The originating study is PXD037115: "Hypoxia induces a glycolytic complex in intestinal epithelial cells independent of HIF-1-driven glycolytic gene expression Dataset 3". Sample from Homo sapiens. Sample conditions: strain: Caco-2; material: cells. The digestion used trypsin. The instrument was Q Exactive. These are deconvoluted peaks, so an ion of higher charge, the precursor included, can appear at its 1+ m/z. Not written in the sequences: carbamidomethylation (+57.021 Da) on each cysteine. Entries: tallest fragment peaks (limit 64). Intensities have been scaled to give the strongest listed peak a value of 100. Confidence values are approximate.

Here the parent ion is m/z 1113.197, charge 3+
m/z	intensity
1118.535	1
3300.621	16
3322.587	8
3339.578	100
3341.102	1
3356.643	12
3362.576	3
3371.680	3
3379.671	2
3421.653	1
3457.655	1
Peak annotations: b10 at 1118.535
Candidate peptides: {"NGFIQSLKDDPSQSANVLGEAQKLNDSQAPK + a calcium ion in place of two protons (+37.947 Da) (site open)": "tentative, 40%"}
Observed mass: 3336.569 Da